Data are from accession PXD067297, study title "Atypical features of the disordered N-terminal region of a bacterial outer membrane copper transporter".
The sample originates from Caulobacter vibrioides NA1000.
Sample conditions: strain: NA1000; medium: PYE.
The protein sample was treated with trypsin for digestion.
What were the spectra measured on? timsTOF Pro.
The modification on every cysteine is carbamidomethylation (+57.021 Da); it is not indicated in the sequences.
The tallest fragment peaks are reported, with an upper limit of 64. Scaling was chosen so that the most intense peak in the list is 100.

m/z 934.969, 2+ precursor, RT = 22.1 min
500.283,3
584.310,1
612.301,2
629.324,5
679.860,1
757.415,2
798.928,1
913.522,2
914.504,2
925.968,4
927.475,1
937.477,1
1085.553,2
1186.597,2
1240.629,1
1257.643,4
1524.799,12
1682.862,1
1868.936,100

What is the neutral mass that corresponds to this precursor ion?
First m/z − 1.00728, then × 2: 1867.923 Da.

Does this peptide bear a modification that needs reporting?
Yes, as follows: deamidation on N18.

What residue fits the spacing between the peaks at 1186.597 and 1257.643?
The gap equals 71.046 and corresponds to alanine (A), which has a residue mass of 71.037.

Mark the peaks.
500.283 [y4] | 629.324 [y5 +E] | 757.415 [y6 +K] | 913.522 [y8 +GV] | 1085.553 [y10 +GD] | 1186.597 [y11 +T] | 1257.643 [y12 +A] | 1524.799 [y15 +PAV] | 1682.862 [y17 +SA] | 612.301 [b7] | 1240.629 [b14] | 925.968 [prec-H2O++] | 1868.936 [prec]

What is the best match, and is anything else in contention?
GESAPAVATGDGVKEPLN(+0.98)R (0.95)

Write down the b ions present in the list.
b7 and b14.

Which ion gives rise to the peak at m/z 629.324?
m/z 629.324, ion y5, the last 5 residues (EPLNR), charge 1+.